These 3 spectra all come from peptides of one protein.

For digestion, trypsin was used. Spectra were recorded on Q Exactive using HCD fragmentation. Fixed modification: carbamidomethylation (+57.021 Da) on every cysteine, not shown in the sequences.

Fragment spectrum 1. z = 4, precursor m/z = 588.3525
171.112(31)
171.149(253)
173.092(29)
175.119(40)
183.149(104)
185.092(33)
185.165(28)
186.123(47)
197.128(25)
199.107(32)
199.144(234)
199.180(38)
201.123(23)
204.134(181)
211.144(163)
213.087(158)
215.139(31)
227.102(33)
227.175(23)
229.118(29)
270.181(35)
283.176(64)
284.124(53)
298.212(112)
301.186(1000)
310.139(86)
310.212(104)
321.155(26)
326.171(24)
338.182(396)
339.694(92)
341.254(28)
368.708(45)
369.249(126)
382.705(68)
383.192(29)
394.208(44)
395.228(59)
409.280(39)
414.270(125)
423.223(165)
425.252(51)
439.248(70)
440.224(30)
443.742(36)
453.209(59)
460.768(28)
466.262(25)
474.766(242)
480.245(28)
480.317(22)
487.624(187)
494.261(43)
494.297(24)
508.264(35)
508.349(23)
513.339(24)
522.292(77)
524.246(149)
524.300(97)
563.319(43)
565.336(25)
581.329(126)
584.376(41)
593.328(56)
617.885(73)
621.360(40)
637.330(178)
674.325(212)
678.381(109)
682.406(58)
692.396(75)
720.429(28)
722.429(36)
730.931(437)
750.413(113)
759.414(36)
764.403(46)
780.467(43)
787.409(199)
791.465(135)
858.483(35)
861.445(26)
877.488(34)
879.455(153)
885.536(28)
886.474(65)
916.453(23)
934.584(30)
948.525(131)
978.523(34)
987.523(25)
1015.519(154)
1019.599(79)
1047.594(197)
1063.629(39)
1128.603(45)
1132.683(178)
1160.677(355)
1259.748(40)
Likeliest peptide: VVVAPDPLVPEGRPNLLAVLPGK - 99%
Peak labels: a2 at 171.149, y2-H2O at 186.123, b2 at 199.144, y2 at 204.134, int. VVA at 270.181, y3-H2O at 283.176, int. APD at 284.124, b3 at 298.212, y3 at 301.186, int. PDP at 310.139, int. PLV at 310.212, int. DPL at 326.171, a4 at 341.254, b4 at 369.249, int. VAPD at 383.192, y4 at 414.270, int. PDPL at 423.223, int. PEGR at 440.224, y14³⁺ at 487.624, y5 at 513.339, int. PDPLV at 522.292, b6-H2O at 563.319, b6 at 581.329, y6 at 584.376, int. PLVPEG at 593.328, y12²⁺ at 617.885, b7 at 678.381, y13²⁺ at 682.406, y14²⁺ at 730.931, y15²⁺ at 780.467, b8 at 791.465, y17²⁺ at 885.536

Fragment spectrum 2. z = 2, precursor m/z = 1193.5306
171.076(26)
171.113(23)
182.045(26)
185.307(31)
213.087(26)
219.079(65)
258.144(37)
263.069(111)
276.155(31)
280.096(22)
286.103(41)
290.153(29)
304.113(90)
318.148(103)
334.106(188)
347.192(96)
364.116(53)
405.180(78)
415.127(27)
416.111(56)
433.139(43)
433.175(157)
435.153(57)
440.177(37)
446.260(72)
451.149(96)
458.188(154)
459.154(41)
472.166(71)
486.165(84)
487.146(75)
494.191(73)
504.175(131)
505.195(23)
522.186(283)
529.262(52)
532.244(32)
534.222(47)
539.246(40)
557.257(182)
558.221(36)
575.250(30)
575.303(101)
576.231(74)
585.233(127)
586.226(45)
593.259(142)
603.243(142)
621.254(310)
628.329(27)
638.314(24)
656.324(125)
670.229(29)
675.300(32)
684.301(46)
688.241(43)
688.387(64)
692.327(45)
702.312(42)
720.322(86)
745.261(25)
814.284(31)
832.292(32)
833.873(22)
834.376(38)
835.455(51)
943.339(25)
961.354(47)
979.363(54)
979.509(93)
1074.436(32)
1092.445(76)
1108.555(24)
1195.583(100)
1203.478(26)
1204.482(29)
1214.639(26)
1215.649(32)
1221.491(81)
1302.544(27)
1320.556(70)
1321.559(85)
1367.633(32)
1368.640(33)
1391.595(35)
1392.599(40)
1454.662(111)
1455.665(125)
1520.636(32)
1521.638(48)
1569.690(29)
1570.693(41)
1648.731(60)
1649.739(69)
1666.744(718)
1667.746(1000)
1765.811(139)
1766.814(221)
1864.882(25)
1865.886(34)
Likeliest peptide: STDM[Oxidation]AVVPDSGDSEGSFIEVAEK - 99%
Peak labels: b2-H2O at 171.076, y2-H2O at 258.144, y2 at 276.155, b3-H2O at 286.103, b3 at 304.113, int. M[Oxidation]AV at 318.148, int. DM[Oxidation]A at 334.106, y3 at 347.192, int. TDM[Oxidation] at 364.116, b4-H2O at 433.139, int. DM[Oxidation]AV at 433.175, int. TDM[Oxidation]A at 435.153, y4 at 446.260, b4 at 451.149, b5-CH4SO at 458.188, int. PDSGD at 472.166, a5 at 494.191, b5-H2O at 504.175, b5 at 522.186, b6-CH4SO at 557.257, y5 at 575.303, a6 at 593.259, b6-H2O at 603.243, b6 at 621.254, b7-CH4SO at 656.324, y6 at 688.387, a7 at 692.327, b7-H2O at 702.312, b7 at 720.322, y16²⁺ at 833.873, y16²⁺ isotope at 834.376, y7 at 835.455, y9 at 979.509, y10 at 1108.555, y11 at 1195.583, y13 at 1367.633, y13 isotope at 1368.640, y14 at 1454.662, y14 isotope at 1455.665, y15 at 1569.690, y15 isotope at 1570.693, y16-H2O at 1648.731, y16-H2O isotope at 1649.739, y16 at 1666.744, y16 isotope at 1667.746, y17 at 1765.811, y17 isotope at 1766.814, y18 at 1864.882, y18 isotope at 1865.886

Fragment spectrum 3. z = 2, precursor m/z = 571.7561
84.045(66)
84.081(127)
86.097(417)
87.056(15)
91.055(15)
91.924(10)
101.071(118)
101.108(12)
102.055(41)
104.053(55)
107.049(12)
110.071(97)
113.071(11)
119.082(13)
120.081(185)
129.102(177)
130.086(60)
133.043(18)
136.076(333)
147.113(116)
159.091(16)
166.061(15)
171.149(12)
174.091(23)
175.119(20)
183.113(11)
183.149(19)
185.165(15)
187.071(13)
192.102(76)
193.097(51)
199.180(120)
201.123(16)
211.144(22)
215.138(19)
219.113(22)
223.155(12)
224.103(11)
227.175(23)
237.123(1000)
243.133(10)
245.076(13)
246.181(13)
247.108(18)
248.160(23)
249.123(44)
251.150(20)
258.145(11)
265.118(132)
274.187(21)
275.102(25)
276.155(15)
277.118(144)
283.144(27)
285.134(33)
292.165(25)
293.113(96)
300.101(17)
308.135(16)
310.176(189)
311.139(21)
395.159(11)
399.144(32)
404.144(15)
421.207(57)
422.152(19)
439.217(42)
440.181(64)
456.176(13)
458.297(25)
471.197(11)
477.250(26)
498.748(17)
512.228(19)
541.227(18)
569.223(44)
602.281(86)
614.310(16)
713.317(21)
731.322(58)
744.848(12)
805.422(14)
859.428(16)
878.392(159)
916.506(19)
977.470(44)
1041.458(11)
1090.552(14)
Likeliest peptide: TYFEYEYK - 99%
Peak labels: Imm-E-H2O at 84.045, Imm-K-NH3 at 84.081, Imm-K at 101.108, Imm-E at 102.055, Imm-F at 120.081, y1-H2O at 129.102, y1-NH3 at 130.086, Imm-Y at 136.076, y1 at 147.113, a2 at 237.123, b2-H2O at 247.108, int. FE-CO at 249.123, b2 at 265.118, int. EY-H2O at 275.102, int. FE at 277.118, int. YF-CO at 283.144, y2-H2O at 292.165, int. EY at 293.113, y2 at 310.176, int. YF at 311.139, int. EYE-H2O at 404.144, y3-H2O at 421.207, int. EYE at 422.152, y3 at 439.217, int. YFE at 440.181, int. YEY at 456.176, y7-H2O²⁺ at 512.228, b4 at 541.227, int. FEYE at 569.223, y4 at 602.281, y5-H2O at 713.317, y5 at 731.322, y6 at 878.392, y7 at 1041.458

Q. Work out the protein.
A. Succinyl-diaminopimelate desuccinylase (COPRO5265_0246, B5Y767, Coprothermobacter proteolyticus).

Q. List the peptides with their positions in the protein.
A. VVVAPDPLVPEGRPNLLAVLPGK (58-80), STDMAVVPDSGDSEGSFIEVAEK (177-199), TYFEYEYK (302-309).

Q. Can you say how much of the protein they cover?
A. 13% of the protein: 54 of 406 residues.